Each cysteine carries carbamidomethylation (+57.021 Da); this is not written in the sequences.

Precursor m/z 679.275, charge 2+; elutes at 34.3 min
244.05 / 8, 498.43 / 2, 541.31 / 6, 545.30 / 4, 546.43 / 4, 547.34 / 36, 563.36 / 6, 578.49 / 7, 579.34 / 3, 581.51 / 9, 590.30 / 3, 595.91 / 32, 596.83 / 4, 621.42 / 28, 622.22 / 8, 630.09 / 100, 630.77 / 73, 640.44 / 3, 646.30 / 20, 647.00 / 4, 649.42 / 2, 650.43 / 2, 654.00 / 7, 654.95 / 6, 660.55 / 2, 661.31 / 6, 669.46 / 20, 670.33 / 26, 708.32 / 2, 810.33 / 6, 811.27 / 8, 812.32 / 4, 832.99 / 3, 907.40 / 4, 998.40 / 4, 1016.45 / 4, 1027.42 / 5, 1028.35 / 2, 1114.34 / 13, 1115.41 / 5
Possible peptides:
1. S[Phospho]PGEAKS[Phospho]PAEPK 99%
Modified residues: phosphorylation on S1 and phosphorylation on S7; Elemental formula: C51H86N14O25P2; Calculated monoisotopic mass: 1356.5364 Da; Explained intensity: 48%; Backbone bonds with an ion: 6 of 11; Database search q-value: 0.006; Protein match: Neurofilament heavy polypeptide (Nefh, P19246); Observed mass: 1356.535 Da
Peak labels: 244.05 = y2; 498.43 = y10-98^2; 541.31 = y5; 547.34 = y10^2; 595.91 = y11^2; 630.09 = precursor-98^2; 670.33 = precursor-18^2; 708.32 = y6; 907.40 = y8; 1016.45 = b10-98; 1114.34 = b10; 1115.41 = b10 iso1

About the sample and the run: Source organism: Mus musculus. Global hippocampal phosphoproteome profiling of the 5XFAD familial Alzheimer's disease mouse model versus wild-type mice across three ages (three, six and nine months) with equal numbers of males and females. These runs belong to the nine-month time point. Sample conditions: material: hippocampus; time: 9 months of age; extract: TiO2-enriched phosphopeptides. Digestion protease: trypsin. Acquired on LTQ Orbitrap Elite with CID. Fragment m/z values are accurate only to about 0.5.